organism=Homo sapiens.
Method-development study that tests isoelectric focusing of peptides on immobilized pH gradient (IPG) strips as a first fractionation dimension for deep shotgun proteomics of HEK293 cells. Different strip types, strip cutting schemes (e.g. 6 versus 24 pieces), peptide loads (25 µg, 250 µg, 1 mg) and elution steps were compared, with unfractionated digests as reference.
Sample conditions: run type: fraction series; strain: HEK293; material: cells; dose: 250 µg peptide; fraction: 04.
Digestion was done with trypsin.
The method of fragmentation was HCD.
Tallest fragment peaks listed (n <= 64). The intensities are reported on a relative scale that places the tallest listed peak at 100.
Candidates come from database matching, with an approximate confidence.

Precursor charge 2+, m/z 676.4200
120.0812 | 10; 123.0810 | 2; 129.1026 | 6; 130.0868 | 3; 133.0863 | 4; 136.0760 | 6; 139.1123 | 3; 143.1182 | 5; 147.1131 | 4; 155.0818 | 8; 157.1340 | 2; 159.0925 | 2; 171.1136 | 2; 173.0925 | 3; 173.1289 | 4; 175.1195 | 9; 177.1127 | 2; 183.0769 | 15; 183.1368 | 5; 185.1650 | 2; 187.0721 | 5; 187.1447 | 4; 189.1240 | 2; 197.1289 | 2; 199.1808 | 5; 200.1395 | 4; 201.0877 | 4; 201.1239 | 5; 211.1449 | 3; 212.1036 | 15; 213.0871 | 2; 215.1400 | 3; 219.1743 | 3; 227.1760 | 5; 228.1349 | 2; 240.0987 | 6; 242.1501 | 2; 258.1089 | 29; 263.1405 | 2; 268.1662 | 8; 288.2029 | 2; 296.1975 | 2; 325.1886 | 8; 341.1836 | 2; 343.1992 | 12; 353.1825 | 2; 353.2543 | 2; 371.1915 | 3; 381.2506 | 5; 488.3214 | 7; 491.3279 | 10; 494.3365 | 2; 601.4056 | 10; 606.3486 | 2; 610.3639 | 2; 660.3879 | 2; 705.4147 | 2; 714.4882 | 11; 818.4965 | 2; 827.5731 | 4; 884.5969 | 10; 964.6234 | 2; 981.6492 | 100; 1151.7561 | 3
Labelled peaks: 175.12 y_1 | 288.20 y_2 | 488.32 y_4 | 601.41 y_5 | 714.49 y_6 | 827.57 y_7 | 884.60 y_8 | 981.65 y_9 | 491.33 y_9^2 | 1151.76 y_11 | 201.09 b_2 | 258.11 b_3 | 371.19 b_4 | 964.62 y_9-NH3 | 183.08 b_2-H2O | 240.10 b_3-H2O | 353.18 b_4-H2O | 173.09 a_2 | 343.20 a_4 | 143.12 internal GL-CO | 155.08 internal PG | 171.11 internal GL | 173.13 internal LS-CO | 199.18 internal LL-CO | 201.12 internal LS | 211.14 internal LP | 227.18 internal LL | 242.15 internal AGL | 268.17 internal GLP | 325.19 internal GLPG | 381.25 internal LPGL | 494.34 internal PGLLL
Sequence: EAGLPGLLLSLLR, probability 0.99
Modifications: none
Formula: C62H110N16O17
From protein: Serine/threonine-protein kinase 36 (STK36, Q9NRP7)
Position in protein: 498-510
Organism: Homo sapiens
Stretches of unproven order: E1-A2, S10-L11